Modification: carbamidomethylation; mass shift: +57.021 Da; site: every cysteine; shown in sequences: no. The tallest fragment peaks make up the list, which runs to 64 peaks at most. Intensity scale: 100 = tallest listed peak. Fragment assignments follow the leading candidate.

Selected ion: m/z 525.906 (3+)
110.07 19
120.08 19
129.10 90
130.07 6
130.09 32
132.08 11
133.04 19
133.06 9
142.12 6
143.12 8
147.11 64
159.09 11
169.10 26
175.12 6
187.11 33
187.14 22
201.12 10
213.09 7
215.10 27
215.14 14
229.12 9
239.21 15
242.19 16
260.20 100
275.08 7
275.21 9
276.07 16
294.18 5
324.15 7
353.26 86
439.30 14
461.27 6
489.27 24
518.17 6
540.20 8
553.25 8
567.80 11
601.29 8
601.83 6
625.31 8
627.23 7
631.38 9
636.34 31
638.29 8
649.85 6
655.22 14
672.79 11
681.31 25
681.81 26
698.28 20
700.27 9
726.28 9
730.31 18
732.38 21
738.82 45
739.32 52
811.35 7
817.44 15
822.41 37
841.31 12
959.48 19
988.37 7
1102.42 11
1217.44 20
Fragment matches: 110.07: imm H, 120.08: imm F, 129.10: y1-H2O, 130.09: y1-NH3, 133.04: imm C(cam), 147.11: y1, 159.09: imm W, 187.11: a2, 201.12: int(DL-CO), 215.10: b2, 229.12: int(DL), 242.19: y2-H2O, 260.20: y2, 275.08: int(CN), 276.07: int(DC), 324.15: int(HW), 489.27: y5, 518.17: int(DCNQ), 540.20: int(CNQH), 601.29: y10++, 636.34: y6, 672.79: y11-NH3++, 681.31: y11++, 681.81: y11++ 13C, 730.31: y12-NH3++, 738.82: y12++, 739.32: y12++ 13C, 822.41: y7, 959.48: y8
Best hit: VDCNQHWFGGDLK (99%)
PTMs: only the fixed ones | Molecular formula: C69H98N20O21S | Backbone bonds with an ion: 9 of 12 | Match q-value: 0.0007 | Neutral mass: 1574.696 Da | Residues whose order the peaks leave open: N4-Q5, G9-D11

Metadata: Organisms in this study: Homo sapiens and Burkholderia thailandensis. Conditions of this sample: extract: total lysate (input); fraction: gel band 9. Protease used: trypsin. Mass spectrometer: Q Exactive.